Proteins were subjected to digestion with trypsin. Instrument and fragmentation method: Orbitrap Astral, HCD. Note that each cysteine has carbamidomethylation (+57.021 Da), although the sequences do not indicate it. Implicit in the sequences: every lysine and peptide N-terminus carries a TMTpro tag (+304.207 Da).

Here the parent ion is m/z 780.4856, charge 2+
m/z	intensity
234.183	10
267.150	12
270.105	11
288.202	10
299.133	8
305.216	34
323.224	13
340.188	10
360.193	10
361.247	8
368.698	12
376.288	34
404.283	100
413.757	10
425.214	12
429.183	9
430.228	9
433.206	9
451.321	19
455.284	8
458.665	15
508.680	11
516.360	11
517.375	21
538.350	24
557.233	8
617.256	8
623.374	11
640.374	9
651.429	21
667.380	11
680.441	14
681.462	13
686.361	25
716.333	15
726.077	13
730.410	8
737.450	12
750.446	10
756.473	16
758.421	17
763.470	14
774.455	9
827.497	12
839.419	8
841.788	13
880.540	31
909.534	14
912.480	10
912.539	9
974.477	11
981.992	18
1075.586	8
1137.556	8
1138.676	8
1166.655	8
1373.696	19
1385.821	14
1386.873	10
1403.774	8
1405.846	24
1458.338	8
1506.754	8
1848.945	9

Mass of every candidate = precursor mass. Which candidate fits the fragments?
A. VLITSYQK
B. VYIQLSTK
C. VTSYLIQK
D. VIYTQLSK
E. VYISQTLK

D
Matched b and y ions per candidate: 3 for A, 4 for B, 2 for C, 8 for D and 4 for E.

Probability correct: 0.99
Annotation: b1 404.283, cleaved tag 305.216, a1 376.288, y5 880.540, y2 538.350, b2 517.375, y3 651.429, y1 451.321, b4-H2O 763.470, b5 909.534, b3 680.441, int(TQLS) 430.228, y7-H2O 1138.676